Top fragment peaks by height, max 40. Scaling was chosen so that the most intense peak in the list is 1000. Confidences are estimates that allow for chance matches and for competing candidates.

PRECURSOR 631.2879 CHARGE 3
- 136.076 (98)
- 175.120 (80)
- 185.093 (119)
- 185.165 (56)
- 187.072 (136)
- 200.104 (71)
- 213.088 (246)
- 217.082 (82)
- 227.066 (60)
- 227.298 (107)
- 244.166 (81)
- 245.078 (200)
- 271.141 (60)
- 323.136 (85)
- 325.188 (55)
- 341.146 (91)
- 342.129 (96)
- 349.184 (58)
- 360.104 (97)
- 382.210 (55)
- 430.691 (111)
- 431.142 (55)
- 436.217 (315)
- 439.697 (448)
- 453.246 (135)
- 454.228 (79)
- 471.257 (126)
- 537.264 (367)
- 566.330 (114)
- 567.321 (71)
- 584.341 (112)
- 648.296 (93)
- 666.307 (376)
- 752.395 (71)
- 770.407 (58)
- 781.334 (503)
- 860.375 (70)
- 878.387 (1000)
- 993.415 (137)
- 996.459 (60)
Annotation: 175.120 = y1+, 349.184 = y3+, 436.217 = y4+, 537.264 = y5+, 666.307 = y6+, 781.334 = y7+, 878.387 = y8+, 439.697 = y8++, 993.415 = y9+, 200.104 = b2+, 271.141 = b3+, 471.257 = b5+, 584.341 = b6+, 770.407 = b8+, 648.296 = y6-H2O+, 860.375 = y8-H2O+, 430.691 = y8-H2O++, 341.146 = b4-NH3+, 453.246 = b5-H2O+, 454.228 = b5-NH3+, 566.330 = b6-H2O+, 567.321 = b6-NH3+, 752.395 = b8-H2O+, 996.459 = b10-H2O+, 185.093 = int DP-CO, 187.072 = int AD, 213.088 = int DP, 217.082 = int DE-CO, 227.066 = int DE-H2O, 245.078 = int DE, 342.129 = int EDP, 360.104 = int DED, 431.142 = int ADED
Best hit: QAASLLADEDPDETSSSR (99%)
Modifications: none; Theoretical neutral mass: 1890.8443 Da; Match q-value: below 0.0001; Neutral mass: 1890.842 Da

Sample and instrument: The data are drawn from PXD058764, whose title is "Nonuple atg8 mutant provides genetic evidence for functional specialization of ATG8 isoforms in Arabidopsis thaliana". This sample is of Arabidopsis thaliana origin. Experimental condition: strain: Col-0; material: seedlings, 7-day-old; extract: streptavidin pull-down of biotinylated proteins, on-bead trypsin digest. Cleavage enzyme: trypsin. Acquisition: HCD on Orbitrap Exploris 480.